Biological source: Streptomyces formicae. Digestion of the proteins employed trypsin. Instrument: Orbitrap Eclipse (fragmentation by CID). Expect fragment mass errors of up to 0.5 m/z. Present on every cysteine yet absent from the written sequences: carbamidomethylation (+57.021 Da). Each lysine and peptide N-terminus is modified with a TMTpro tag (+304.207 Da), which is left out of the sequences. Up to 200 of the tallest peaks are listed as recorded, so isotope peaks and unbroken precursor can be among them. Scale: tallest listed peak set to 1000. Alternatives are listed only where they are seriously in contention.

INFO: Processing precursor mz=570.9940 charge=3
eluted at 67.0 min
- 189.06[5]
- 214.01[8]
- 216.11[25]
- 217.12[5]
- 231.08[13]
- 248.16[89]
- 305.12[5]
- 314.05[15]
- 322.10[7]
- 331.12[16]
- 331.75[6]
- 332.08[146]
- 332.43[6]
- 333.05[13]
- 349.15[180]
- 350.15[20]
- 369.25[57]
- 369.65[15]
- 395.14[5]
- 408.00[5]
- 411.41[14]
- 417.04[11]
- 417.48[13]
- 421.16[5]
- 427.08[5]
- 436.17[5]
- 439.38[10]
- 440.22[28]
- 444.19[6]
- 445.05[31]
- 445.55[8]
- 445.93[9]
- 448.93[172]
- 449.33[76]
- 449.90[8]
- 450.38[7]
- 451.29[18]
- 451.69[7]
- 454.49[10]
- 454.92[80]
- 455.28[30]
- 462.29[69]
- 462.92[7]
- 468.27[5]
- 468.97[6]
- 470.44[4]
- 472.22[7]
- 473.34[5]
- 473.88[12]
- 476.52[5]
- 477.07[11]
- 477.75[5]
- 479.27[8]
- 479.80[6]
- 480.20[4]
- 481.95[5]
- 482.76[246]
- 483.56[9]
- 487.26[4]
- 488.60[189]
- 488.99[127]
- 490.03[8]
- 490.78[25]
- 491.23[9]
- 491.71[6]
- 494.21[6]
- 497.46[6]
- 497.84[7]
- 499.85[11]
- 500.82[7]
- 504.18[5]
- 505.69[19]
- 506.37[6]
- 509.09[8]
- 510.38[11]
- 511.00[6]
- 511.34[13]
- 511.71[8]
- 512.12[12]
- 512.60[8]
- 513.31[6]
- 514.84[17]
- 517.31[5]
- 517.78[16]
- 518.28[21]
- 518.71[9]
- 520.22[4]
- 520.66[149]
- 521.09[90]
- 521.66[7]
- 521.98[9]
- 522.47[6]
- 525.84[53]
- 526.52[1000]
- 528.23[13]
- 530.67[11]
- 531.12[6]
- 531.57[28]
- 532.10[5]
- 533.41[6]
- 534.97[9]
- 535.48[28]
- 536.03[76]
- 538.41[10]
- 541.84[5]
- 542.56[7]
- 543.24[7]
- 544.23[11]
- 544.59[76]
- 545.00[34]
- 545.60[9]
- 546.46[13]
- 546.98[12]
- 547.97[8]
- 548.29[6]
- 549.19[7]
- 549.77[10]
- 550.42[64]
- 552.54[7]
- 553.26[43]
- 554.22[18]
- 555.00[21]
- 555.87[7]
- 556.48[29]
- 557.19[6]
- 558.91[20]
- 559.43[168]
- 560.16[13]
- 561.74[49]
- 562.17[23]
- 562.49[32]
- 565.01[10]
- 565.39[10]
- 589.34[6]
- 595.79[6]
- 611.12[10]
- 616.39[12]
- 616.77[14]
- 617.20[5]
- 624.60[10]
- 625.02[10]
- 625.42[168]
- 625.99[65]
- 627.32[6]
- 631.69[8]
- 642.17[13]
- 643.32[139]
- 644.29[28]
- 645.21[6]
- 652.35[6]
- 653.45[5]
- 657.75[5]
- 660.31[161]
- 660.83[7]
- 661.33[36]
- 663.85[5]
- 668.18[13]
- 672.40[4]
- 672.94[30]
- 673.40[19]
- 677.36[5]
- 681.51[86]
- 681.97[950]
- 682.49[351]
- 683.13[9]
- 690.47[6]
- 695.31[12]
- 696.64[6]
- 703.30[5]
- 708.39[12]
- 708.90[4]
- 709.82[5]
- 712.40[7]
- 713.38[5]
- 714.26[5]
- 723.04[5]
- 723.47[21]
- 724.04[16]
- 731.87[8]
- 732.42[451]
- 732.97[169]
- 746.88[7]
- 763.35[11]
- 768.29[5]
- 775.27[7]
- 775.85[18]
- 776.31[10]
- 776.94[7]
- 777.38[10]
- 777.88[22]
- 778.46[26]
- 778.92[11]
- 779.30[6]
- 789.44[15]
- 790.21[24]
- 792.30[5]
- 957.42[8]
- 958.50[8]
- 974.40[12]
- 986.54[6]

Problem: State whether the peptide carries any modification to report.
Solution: No reportable modification.

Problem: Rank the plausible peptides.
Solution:
- KWGAPTITND: high, 99%

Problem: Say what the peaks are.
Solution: 526.52 is b4^2, 681.97 is b7^2, 732.42 is b8^2, 349.15 is y3, 625.42 is b6^2, 660.31 is y6, 332.08 is y3-NH3, 643.32 is y6-NH3, 248.16 is y2, 462.29 is y4, 369.25 is b1^2, 644.29 is y6-NH3 iso1, 350.15 is y3 iso1

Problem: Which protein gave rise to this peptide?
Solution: Chaperonin GroEL (groL, A0ABY3WTB7), residues 42 to 51 (shared; other genes: 1).

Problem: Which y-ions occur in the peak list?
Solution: y2, y3, y4 and y6.

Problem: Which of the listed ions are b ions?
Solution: b1, b4, b6, b7 and b8.